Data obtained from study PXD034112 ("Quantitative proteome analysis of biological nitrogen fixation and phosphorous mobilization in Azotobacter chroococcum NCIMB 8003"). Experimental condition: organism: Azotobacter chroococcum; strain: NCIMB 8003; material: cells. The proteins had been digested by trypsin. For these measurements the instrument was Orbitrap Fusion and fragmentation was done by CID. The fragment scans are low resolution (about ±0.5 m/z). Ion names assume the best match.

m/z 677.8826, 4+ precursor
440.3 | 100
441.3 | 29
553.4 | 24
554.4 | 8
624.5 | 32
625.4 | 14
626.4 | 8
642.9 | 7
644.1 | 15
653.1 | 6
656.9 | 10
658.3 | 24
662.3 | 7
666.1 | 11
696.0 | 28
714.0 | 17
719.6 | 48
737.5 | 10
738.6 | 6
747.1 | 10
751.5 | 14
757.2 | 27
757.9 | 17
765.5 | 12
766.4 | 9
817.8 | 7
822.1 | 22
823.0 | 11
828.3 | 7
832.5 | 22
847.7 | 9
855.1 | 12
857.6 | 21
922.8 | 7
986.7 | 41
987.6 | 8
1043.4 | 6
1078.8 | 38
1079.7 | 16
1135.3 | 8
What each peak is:
* 440.3 = y4
* 553.4 = y5 +L
* 624.5 = y6 +A
* 737.5 = y7 +L
* 765.5 = b14++
* 857.6 = b16++ +IA
* 986.7 = b18++ +EE
* 658.3 = b18+++
* 1043.4 = b19++ +L
* 1078.8 = b20++ +A
* 1135.3 = b21++ +L
* 855.1 = b24+++ +PPV
* 696.0 = b19+++ or y13-H2O++
* 719.6 = b20+++ or y7-H2O
* 822.1 = b15++ or b23+++
* 441.3 = y4 isotope
* 554.4 = y5 isotope
* 625.4 = y6 isotope
* 738.6 = y7 isotope
Match: GKTLDEAETIKNTQIAEELALPPVK
Assignment confidence: fairly confident, 90%
Could also be: none
Modifications: none
Backbone bonds with an ion: 7 of 24
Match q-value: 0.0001
Neutral mass: 2707.501 Da